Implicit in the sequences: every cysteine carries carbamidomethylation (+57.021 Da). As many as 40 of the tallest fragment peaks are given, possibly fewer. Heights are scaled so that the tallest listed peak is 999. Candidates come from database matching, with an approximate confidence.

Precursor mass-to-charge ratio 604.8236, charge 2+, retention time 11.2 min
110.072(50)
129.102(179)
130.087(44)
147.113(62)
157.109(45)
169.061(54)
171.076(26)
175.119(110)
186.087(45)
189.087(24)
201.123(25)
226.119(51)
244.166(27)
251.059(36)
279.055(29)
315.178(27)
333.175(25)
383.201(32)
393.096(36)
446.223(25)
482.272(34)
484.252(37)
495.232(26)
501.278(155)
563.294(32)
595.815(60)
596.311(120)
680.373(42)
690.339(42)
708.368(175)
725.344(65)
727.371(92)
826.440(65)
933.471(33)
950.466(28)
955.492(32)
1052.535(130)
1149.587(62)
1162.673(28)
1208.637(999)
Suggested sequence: RPEVPEPQTR [99%]
Mods: none; Calculated monoisotopic mass: 1207.6309 Da; Precursor error: +1.4 ppm; Matched intensity: 67%; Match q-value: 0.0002; Observed mass: 1207.633 Da
Marked peaks:
y1: 175.119
y4: 501.278
y6: 727.371
y7: 826.440
y8: 955.492
y9: 1052.535
b3: 383.201
b4: 482.272
b6: 708.368
b8: 933.471
y1-H2O: 157.109
y4-NH3: 484.252
a6: 680.373
precursor-H2O 2+: 595.815
precursor-NH3 2+: 596.311
precursor: 1208.637

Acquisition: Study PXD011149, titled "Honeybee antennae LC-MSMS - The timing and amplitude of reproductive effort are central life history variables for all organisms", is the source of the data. The sample comes from Apis mellifera. Protease for the digest: trypsin. What were the spectra measured on? Q Exactive.